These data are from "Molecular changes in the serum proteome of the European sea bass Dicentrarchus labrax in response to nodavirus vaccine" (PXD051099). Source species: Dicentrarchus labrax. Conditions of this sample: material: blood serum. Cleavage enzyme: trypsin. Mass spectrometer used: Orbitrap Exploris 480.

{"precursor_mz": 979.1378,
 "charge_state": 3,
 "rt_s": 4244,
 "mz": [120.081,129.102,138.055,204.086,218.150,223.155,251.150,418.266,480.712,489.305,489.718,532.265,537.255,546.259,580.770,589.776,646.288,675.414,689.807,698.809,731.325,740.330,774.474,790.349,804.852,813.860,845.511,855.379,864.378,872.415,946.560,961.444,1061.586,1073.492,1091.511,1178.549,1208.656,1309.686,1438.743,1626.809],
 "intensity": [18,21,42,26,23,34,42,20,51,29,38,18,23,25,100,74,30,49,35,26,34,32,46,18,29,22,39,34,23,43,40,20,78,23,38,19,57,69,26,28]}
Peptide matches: {"HIEGTHDSTISMSTETFDTAVSVATVAK": 0.99}
Mods: none; Chemical formula: C124H199N33O47S; Calculated mass: 2934.3917 Da; Error: -0.0 ppm; Matched intensity: 84%; Bonds covered: 17 of 27; From protein: Vitellogenin domain-containing protein (apobb.1, A0A8C4GX89); Measured neutral mass: 2934.392 Da
Matched peaks: 218.150 (y2), 418.266 (y4), 489.305 (y5), 774.474 (y8), 845.511 (y9), 946.560 (y10), 1061.586 (y11), 1208.656 (y12), 1309.686 (y13), 1438.743 (y14), 1626.809 (y16), 251.150 (b2), 790.349 (b7), 489.718 (b9²⁺), 1091.511 (b10), 546.259 (b10²⁺), 1178.549 (b11), 589.776 (b11²⁺), 698.809 (b13²⁺), 813.860 (b15²⁺), 864.378 (b16²⁺), 129.102 (y1-H2O), 480.712 (b9-H2O²⁺), 1073.492 (b10-H2O), 537.255 (b10-H2O²⁺), 580.770 (b11-H2O²⁺), 646.288 (b12-H2O²⁺), 689.807 (b13-H2O²⁺), 740.330 (b14-H2O²⁺), 804.852 (b15-H2O²⁺), 855.379 (b16-H2O²⁺), 223.155 (a2), 120.081 (immonium F)